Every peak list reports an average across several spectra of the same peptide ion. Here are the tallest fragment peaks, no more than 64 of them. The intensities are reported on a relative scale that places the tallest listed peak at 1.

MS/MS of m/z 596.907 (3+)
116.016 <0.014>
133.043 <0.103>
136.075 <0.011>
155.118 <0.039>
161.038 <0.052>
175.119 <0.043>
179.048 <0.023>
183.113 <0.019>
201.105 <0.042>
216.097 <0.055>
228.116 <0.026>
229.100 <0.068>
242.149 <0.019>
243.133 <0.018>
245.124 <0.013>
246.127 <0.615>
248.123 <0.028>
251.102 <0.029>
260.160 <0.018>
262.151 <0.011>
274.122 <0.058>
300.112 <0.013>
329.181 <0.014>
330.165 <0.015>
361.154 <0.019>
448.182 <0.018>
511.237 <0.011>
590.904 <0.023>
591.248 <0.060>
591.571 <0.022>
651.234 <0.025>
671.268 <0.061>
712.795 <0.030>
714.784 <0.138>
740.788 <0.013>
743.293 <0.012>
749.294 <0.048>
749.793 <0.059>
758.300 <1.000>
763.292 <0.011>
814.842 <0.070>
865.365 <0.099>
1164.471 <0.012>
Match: C[Carbamidomethyl]ISSC[Carbamidomethyl]C[Carbamidomethyl]RPSC[Carbamidomethyl]C[Carbamidomethyl]VSR 99%
Monoisotopic mass: 1787.6994 Da
Bonds covered: 9 of 13
Peak labels:
| m/z | ion |
|---|---|
| 133.043 | a1 |
| 175.119 | y1 |
| 245.124 | y2-NH3 |
| 246.127 | a2 |
| 262.151 | y2 |
| 274.122 | b2 |
| 361.154 | b3 |
| 448.182 | b4 |
| 511.237 | y8(2+) |
| 590.904 | p-H2O(3+) |
| 591.248 | y9(2+) |
| 671.268 | y10(2+) |
| 714.784 | y11(2+) |
| 749.294 | y12-H2O(2+) |
| 749.793 | y12-NH3(2+) |
| 758.300 | y12(2+) |
| 814.842 | y13(2+) |
| 865.365 | y7 |
| 1164.471 | y9-NH3 |

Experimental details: The biological material was derived from Homo sapiens. The method of fragmentation was HCD.